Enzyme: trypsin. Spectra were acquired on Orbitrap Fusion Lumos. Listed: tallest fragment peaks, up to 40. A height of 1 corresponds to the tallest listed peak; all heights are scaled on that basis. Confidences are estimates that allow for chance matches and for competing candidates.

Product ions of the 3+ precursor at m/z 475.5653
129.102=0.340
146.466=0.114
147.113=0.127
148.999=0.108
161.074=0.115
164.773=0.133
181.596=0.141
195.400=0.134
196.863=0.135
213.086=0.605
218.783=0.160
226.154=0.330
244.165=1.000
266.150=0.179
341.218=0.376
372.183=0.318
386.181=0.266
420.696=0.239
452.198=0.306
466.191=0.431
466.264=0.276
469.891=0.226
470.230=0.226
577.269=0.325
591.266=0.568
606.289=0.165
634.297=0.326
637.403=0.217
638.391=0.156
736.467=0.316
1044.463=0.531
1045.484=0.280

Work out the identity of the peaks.
147.113	y1 +K
244.165	y2 +P
634.297	b5
386.181	b6 2+ +H
466.191	b7 2+ +C[+57.0215]
1044.463	b8 +L
591.266	b9 2+ +H
129.102	y1-H2O
226.154	y2-H2O
469.891	p-NH3 3+
470.230	p-NH3 3+ 13C

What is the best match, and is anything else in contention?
{"YRGQEHC[+57.0215]LHPK": "almost certain"}